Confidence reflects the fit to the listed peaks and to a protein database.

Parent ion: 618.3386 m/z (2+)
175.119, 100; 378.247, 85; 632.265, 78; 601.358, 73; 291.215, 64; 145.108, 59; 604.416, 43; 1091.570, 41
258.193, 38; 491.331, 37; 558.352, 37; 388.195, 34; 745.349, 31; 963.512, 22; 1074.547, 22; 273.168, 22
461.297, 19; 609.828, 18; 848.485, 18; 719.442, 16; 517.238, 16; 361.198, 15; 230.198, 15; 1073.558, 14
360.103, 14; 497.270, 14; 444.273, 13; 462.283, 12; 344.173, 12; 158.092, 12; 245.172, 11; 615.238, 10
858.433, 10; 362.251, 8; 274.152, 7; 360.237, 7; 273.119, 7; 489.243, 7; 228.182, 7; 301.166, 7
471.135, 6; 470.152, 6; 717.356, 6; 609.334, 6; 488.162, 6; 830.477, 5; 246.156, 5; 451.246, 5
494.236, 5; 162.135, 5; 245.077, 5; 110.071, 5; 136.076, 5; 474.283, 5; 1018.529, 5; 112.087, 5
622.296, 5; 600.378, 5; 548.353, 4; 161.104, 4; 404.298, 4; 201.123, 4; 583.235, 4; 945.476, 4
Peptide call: [iTRAQ4plex]-QDEDLLSK[iTRAQ4plex]
Assignment confidence: 99%
Precursor mass error: -1.8 ppm; Observed mass: 1234.663 Da
Annotation: y1 at 291.215 | y2 at 378.247 | y3 at 491.331 | y4 at 604.416 | y5 at 719.442 | y6 at 848.485 | y7 at 963.512 | b1 at 273.168 | b2 at 388.195 | b3 at 517.238 | b4 at 632.265 | b5 at 745.349 | b6 at 858.433 | y2-H2O at 360.237 | y6-H2O at 830.477 | b4-NH3 at 615.238 | a1 at 245.172 | a3 at 489.243 | a5 at 717.356 | precursor-H2O 2+ at 609.334 | precursor-NH3 2+ at 609.828 | internal LS at 201.123 | internal DE at 245.077 | internal DED at 360.103 | tag ion at 145.108

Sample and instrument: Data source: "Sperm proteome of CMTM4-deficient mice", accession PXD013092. Taxonomy: Mus musculus. Sample details: material: sperm; itraq mix: Cmtm4 knockout and wild type. Protease for the digest: trypsin. Spectrometer: Q Exactive.